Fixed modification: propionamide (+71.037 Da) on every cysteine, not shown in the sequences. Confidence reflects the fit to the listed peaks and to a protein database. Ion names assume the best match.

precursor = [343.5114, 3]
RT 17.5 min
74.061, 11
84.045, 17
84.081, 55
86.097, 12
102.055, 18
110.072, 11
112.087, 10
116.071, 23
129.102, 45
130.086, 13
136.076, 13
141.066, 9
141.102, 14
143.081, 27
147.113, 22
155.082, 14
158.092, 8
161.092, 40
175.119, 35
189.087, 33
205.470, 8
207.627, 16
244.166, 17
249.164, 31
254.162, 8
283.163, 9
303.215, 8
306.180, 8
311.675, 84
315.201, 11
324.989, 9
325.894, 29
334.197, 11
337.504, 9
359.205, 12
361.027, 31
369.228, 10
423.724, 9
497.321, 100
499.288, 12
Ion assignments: 175.119 [y1 +R]; 303.215 [y2 +K]; 359.205 [y5^2 +REE]; 423.724 [y6^2 +E]; 158.092 [y1-NH3]; 207.627 [y3-H2O^2]; 84.045 [a1]; 155.082 [a2]; 337.504 [prec-H2O^3]; 84.081 [K-NH3 immonium]; 102.055 [E immonium]; 112.087 [R-NH3 immonium]
Rank 1: [Gln->pyro-Glu]-QAEREEKR
Est. probability: 0.90
PTMs: cyclisation to pyroglutamate on the N-terminus
Chemical formula: C41H69N15O16
Calculated monoisotopic mass: 1027.5047 Da
Precursor mass error: +7.5 ppm
Share of listed intensity explained: 25%
Backbone bonds with an ion: 4 of 7
Species: Homo sapiens
Neutral mass: 1027.512 Da
Residues whose order the peaks leave open: Q1-A2, R4-E6

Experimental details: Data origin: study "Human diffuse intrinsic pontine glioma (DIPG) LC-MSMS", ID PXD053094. Sampled organism(s): Homo sapiens. The sample: material: anti-Flag immunoprecipitate from whole-cell lysate; extract: Flag affinity pull-down, SDS-PAGE gel bands. The protein sample was treated with trypsin for digestion. For these measurements the instrument was Q Exactive HF and fragmentation was done by HCD.